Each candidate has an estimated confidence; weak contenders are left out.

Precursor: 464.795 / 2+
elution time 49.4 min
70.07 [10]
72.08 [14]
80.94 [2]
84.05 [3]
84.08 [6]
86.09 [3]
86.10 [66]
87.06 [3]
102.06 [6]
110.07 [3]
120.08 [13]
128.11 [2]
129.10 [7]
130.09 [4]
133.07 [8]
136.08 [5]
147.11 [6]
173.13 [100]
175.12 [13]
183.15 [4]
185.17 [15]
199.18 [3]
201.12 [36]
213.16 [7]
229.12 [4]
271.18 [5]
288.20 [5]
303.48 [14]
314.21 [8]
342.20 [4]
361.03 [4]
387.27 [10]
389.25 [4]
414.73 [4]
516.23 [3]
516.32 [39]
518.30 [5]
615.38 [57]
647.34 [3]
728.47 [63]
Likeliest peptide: SIIVEVLR, firm, 99%
Molecular formula: C42H77N11O12; Theoretical neutral mass: 927.5753 Da; Bonds covered: 6 of 7; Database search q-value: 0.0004; Neutral mass: 927.575 Da; Residues whose order the peaks leave open: S1-I2
Annotated peaks: 175.12 is y1+, 288.20 is y2+, 387.27 is y3+, 516.32 is y4+, 615.38 is y5+, 728.47 is y6+, 201.12 is b2+, 314.21 is b3+, 271.18 is y2-NH3+, 173.13 is a2+, 185.17 is internal-IV-CO, 213.16 is internal-IV, 229.12 is internal-VE, 342.20 is internal-IVE, 72.08 is imm. V, 84.05 is imm. E-H2O, 86.10 is imm. L/I, 102.06 is imm. E

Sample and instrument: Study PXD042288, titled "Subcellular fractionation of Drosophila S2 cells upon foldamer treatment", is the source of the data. Sample species: Drosophila melanogaster. Recorded for this sample: material: cultured cells; medium: Schneider's Drosophila medium; time: 48 h. The protease used was trypsin. Recorded with HCD fragmentation (instrument: Q Exactive HF).